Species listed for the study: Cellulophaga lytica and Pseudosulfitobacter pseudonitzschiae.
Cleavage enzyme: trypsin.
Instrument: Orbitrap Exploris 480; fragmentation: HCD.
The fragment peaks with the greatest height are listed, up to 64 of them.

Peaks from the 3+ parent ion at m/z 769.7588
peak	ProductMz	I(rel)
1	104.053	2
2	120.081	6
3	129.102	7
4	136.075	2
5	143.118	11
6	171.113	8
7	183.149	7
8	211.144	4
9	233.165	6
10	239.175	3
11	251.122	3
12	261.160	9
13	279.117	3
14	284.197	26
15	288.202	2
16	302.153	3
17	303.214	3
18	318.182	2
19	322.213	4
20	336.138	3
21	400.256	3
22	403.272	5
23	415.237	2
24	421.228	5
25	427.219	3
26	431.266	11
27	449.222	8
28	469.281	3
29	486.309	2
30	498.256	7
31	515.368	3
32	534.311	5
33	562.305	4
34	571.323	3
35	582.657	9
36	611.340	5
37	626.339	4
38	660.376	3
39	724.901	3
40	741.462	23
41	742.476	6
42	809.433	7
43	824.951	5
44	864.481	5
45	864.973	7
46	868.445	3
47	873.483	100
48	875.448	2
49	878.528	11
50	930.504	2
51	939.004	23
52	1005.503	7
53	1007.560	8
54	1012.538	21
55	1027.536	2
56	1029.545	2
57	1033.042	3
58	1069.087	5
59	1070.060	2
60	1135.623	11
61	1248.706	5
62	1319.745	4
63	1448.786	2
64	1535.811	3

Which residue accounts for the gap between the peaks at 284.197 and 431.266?
Subtraction gives 147.069, which matches the residue mass of phenylalanine (F) (147.068).

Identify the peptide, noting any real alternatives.
GIIFMPISEAIQEHPELVRK (confidence 0.99)

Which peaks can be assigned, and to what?
  104.05 imm. M
  120.08 imm. F
  129.10 y1-18
  143.12 a2
  171.11 b2
  183.15 internal PI-28
  211.14 internal PI
  233.17 internal IF-28
  251.12 internal FM-28
  261.16 internal IF
  279.12 internal FM
  284.20 b3
  303.21 y2
  403.27 a4
  427.22 internal PISE
  431.27 b4
  498.26 internal PISEA
  515.37 y4
  534.31 a5
  562.31 b5
  611.34 internal PISEAI
  660.38 y11^2+
  724.90 y12^2+
  741.46 y6
  824.95 y14^2+
  864.48 y15-18^2+
  864.97 y15-17^2+
  873.48 y15^2+
  878.53 y7
  939.00 y16^2+
  1007.56 y8
  1012.54 y17^2+
  1069.09 y18^2+
  1135.62 y9
  1248.71 y10
  1319.75 y11
  1448.79 y12
  1535.81 y13